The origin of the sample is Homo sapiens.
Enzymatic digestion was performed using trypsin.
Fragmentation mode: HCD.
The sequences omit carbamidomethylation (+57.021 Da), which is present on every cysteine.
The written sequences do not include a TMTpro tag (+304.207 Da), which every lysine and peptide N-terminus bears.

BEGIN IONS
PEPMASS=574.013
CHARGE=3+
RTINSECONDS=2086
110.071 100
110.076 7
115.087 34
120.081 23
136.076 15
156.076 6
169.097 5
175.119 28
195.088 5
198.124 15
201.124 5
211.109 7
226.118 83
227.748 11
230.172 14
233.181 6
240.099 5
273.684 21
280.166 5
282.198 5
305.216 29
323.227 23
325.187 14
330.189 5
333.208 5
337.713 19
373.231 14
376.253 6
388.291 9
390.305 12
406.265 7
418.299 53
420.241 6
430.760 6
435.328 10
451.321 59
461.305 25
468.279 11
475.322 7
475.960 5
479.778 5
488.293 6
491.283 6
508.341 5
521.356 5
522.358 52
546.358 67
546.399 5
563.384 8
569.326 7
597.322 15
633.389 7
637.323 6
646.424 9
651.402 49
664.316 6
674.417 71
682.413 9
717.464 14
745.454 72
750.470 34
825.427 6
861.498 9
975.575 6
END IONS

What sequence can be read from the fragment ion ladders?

Since the precursor at m/z 574.013 has charge 3+, its neutral mass is 1719.017 Da.

y series, reading in from the C-terminus, initial value water plus a proton (19.018):
y1 451.321: +432.303 = K(+304.21)
y2 522.358: +71.037 = A
y3 651.402: +129.044 = E
y4 750.470: +99.068 = V
y6 975.575: +225.105 = a gap (could be P + Q, in either order)
MH+ - last y ion: 744.45 = a gap (residues unknown)

Take a proton (1.007) as the start and read the b series from the N-terminus:
b1 418.299: +417.292 = L/I with the terminal +304.21
b2 546.358: +128.059 = Q
b3 674.417: +128.059 = Q
b4 745.454: +71.037 = A

That gives LQQA(225.105 Da)VEAK; these steps do not settle the rest. Read L as L or I.

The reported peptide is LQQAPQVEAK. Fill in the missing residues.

225.105 Da is PQ, whose residues add up to 225.111.
The peptide's calculated mass is 1719.018 Da.

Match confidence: 99%
Identified fragments: 451.321: y1+, 522.358: y2+, 651.402: y3+, 750.470: y4+, 975.575: y6+, 488.293: y6++, 418.299: b1+, 546.358: b2+, 674.417: b3+, 745.454: b4+, 633.389: y3-H2O+, 861.498: y5-NH3+, 430.760: y5-H2O++, 479.778: y6-NH3++, 390.305: a1+, 646.424: a3+, 717.464: a4+, 169.097: int(AP), 198.124: int(PQ-CO), 226.118: int(PQ), 325.187: int(PQV), 305.216: cleaved tag